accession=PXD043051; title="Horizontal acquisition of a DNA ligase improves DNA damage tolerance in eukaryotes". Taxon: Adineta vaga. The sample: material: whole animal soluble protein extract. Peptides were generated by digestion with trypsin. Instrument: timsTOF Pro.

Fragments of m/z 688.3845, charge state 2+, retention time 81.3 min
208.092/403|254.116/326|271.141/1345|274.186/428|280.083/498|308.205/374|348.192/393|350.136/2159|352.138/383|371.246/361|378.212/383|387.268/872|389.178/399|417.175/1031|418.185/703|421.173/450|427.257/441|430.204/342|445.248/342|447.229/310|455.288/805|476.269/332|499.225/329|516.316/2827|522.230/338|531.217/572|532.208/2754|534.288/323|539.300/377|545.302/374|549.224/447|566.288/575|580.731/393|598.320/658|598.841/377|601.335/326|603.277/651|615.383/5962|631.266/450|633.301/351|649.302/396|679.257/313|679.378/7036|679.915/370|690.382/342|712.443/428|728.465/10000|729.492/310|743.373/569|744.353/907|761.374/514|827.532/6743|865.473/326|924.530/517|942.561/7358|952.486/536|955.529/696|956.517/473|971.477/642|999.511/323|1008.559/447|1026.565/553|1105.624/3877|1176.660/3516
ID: QAAYDVLVELVR (confidence 0.99)
PTMs: none | Elemental formula: C62H102N16O19 | Precursor mass error: +2.7 ppm | Bonds covered: 9 of 11 | Observed mass: 1374.754 Da
What each peak is:
mz,ion
728.47,y6
942.56,y8
679.38,parent-H2O^2
827.53,y7
615.38,y5
1105.62,y9
1176.66,y10
516.32,y4
532.21,b5-NH3
350.14,internal AYD
271.14,b3
417.18,b4-NH3
744.35,b7-NH3
387.27,y3
455.29,internal LVEL
971.48,b9-H2O
531.22,b5-H2O
743.37,b7-H2O
761.37,b7
421.17,internal AAYD
631.27,b6-NH3
549.22,b5
427.26,internal DVLV
274.19,y2
254.12,b3-NH3